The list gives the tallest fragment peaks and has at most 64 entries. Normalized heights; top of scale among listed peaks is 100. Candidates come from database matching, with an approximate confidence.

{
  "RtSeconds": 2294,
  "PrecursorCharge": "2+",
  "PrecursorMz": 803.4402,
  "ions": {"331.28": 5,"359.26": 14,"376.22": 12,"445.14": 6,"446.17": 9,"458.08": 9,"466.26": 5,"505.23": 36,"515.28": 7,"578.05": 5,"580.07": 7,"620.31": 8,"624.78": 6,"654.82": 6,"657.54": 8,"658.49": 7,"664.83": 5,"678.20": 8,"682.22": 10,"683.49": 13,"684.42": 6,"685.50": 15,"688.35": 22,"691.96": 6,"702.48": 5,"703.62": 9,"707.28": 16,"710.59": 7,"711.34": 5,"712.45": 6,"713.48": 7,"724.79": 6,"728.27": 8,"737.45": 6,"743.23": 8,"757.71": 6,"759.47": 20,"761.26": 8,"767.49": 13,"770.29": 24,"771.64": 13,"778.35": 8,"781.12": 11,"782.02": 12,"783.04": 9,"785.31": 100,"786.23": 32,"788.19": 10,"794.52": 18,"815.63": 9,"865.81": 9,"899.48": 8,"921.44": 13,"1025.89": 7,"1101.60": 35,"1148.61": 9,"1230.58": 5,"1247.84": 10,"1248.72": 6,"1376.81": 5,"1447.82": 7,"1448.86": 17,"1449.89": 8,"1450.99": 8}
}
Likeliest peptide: (+229.16)-EVGK(+42.01)DVSDEK(+229.16)
Confidence: confident
Also possible: none
Calculated mass: 1604.8663 Da
Error: -0.3 ppm
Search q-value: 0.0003
Protein match: Citrate synthase, mitochondrial (CS, O75390)
Taxon: Homo sapiens
Order taken from the database: D5-V6
Peak identities: 376.22 [y(1)], 505.23 [y(2)], 620.31 [y(3)], 707.28 [y(4)], 921.44 [y(6)], 1148.61 [y(8)], 1247.84 [y(9)], 359.26 [b(1)], 458.08 [b(2)], 515.28 [b(3)], 685.50 [b(4)], 899.48 [b(6)], 1101.60 [b(8)], 331.28 [a(1)], 657.54 [a(4)], 794.52 [precursor-H2O^2], 1248.72 [y(9) M+1]

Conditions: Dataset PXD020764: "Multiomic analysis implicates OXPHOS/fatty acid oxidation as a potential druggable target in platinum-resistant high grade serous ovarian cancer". Origin (species): Homo sapiens. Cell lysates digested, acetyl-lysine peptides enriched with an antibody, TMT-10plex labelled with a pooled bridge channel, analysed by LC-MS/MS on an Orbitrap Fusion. Recorded for this sample: material: cells; health: high grade serous ovarian cancer; extract: acetyl-lysine peptide enrichment (acetylome); multiplexed conditions: cell line pairs (platinum-sensitive and resistant), carboplatin 8 h, 24 h or vehicle, plus bridge channel. The sample was digested using trypsin. The fragmentation method was CID, and the measurements were made on Orbitrap Fusion. Fragment masses are of low resolution, good to about 0.5 m/z.